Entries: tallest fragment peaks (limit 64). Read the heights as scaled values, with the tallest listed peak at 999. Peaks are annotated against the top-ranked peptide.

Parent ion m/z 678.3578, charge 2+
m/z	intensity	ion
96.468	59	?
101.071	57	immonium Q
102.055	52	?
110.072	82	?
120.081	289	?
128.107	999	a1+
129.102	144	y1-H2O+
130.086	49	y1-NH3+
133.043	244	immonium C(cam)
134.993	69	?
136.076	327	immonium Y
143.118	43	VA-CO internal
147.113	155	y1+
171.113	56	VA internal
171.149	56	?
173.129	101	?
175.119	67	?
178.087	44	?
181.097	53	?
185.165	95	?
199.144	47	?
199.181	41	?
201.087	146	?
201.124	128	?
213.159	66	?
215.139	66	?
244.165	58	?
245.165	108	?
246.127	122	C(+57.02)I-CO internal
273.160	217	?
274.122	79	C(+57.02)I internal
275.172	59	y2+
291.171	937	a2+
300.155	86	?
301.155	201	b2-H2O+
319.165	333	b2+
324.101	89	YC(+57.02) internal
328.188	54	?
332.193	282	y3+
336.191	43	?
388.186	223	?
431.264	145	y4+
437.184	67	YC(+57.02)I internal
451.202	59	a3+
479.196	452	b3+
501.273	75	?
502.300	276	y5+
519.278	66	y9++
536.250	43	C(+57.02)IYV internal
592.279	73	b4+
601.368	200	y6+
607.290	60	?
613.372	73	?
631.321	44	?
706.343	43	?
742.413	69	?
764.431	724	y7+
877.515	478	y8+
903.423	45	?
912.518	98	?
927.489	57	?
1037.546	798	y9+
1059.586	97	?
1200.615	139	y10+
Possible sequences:
  (+42.01)-LYC(+57.02)IYVAVGQK [highly likely]
Mods: acetylation on the N-terminus and carbamidomethylation on C3
Monoisotopic mass: 1354.6955 Da
Order taken from the database: none

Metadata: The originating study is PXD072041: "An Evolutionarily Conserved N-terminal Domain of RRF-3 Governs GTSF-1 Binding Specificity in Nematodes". The study covers Caenorhabditis briggsae and Pristionchus pacificus. The study tests whether the nematode GTSF-1 binds the RNA-dependent RNA polymerase RRF-3, rather than PIWI, across nematode species, and maps the binding domain. Immunoprecipitation with mass spectrometry of GTSF-1 from gravid adult lysates of C. briggsae and P. pacificus was compared with rabbit IgG control pull-downs or gtsf-1 deletion animals, with 4 biological replicates. Gravid adult lysate immunoprecipitation; short SDS-PAGE run, in-gel trypsin digestion, StageTip desalting; nano-LC C18 94 min gradient on Q Exactive Plus, top 10 data-dependent acquisition, label-free quantification with MaxQuant. Sample conditions: material: whole animals (gravid adults); genotype: wild type; treatment: IgG control (rabbit IgG); time: adult; extract: immunoprecipitation. The digest was prepared with trypsin. The measurements used Q Exactive Plus as the mass spectrometer and HCD for fragmentation.